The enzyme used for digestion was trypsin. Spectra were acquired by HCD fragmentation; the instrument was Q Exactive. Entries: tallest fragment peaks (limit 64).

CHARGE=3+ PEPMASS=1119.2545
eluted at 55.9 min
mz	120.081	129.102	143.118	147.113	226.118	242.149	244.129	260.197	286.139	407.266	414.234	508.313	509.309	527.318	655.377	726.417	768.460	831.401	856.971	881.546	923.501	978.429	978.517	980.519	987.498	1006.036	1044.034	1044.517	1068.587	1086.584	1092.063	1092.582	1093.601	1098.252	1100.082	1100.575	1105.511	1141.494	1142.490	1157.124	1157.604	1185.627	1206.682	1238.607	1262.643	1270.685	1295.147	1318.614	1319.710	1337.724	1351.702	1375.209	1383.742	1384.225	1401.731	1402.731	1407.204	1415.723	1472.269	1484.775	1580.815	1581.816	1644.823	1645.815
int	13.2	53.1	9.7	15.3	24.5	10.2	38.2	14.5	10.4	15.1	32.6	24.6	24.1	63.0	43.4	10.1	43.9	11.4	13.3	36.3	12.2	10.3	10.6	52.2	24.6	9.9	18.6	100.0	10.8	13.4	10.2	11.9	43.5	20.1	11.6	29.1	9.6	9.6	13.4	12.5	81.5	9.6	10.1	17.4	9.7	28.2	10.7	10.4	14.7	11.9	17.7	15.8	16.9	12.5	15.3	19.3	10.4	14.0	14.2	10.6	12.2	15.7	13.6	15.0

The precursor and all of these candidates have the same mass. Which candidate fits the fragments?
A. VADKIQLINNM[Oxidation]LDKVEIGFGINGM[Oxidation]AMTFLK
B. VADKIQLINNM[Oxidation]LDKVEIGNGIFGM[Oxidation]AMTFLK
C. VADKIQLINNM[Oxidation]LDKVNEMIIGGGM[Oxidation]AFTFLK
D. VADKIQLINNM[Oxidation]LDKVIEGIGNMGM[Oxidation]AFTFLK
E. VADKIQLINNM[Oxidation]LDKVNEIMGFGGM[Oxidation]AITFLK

Result: C, VADKIQLINNM[Oxidation]LDKVNEMIIGGGM[Oxidation]AFTFLK. Count the b and y ions that match: 13 for A, 13 for B, 19 for C, 14 for D and 16 for E.

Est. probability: 0.99
Peak assignments: y1 +K at 147.113, y2 +L at 260.197, y3 +F at 407.266, y4 +T at 508.313, y6 +AF at 726.417, y9 +GGM[Oxidation] at 987.498, y10 +G at 1044.517, y11 +I at 1157.604, y12 +I at 1270.685, y13 +M at 1401.731, y15 +NE at 1644.823, b3 +VAD at 286.139, b4 +K at 414.234, b5 +I at 527.318, b6 +Q at 655.377, b7 +L at 768.460, b8 +I at 881.546, b13 at 1484.775, b19^2 at 1100.082, y1-H2O at 129.102, y9-CH4SO at 923.501, y10-CH4SO at 980.519, y11-CH4SO at 1093.601, y12-CH4SO at 1206.682, y13-CH4SO at 1337.724, y15-CH4SO at 1580.815, b5-H2O at 509.309, b26-H2O^2 at 1415.723, a2 at 143.118, internal IQ at 242.149, internal DK at 244.129, Imm-F at 120.081, b19^2+i at 1100.575, y13+i at 1402.731, y15-CH4SO+i at 1581.816, y15+i at 1645.815